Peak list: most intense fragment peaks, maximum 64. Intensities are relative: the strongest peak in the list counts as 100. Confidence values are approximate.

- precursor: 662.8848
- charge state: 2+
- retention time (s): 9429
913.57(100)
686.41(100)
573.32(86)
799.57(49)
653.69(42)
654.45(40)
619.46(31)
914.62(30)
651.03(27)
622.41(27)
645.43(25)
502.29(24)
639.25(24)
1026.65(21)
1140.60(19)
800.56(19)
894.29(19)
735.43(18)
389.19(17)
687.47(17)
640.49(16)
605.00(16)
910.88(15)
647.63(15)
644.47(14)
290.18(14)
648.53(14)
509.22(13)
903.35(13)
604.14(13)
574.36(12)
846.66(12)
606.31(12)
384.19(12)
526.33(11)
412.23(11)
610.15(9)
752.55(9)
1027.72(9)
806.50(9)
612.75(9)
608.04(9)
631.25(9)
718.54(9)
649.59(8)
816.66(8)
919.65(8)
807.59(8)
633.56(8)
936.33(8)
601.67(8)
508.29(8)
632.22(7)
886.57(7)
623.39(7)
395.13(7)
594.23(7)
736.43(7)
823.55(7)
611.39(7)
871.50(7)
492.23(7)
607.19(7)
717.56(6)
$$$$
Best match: SPNLNLIALVDR
Probability correct: 0.99
Also possible: none close
Chemical formula: C58H101N17O18; Calculated monoisotopic mass: 1323.7510 Da; Precursor mass error: +3.0 ppm; Matched intensity: 65%; Bonds covered: 10 of 11; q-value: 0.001; Measured neutral mass: 1323.755 Da; Order not shown by the fragments: D11-R12
Annotation:
- 290.18: y2
- 389.19: y3
- 502.29: y4
- 573.32: y5
- 686.41: y6
- 799.57: y7
- 913.57: y8
- 1026.65: y9
- 1140.60: y10
- 619.46: y11^2
- 412.23: b4
- 526.33: b5
- 639.25: b6
- 752.55: b7
- 823.55: b8
- 395.13: b4-NH3
- 508.29: b5-H2O
- 509.22: b5-NH3
- 622.41: b6-NH3
- 735.43: b7-NH3
- 806.50: b8-NH3
- 384.19: a4
- 653.69: precursor-H2O^2
- 574.36: y5 13C
- 623.39: b6-NH3 13C
- 687.47: y6 13C
- 736.43: b7-NH3 13C
- 800.56: y7 13C
- 914.62: y8 13C
- 1027.72: y9 13C

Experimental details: Conditions of this sample: organism: Bacillus subtilis; strain: 168 trp+; material: cells; extract: Arg-C digest; method: LTQ Orbitrap Elite, CID. The fragmentation method was CID. Expect fragment mass errors of up to 0.5 m/z.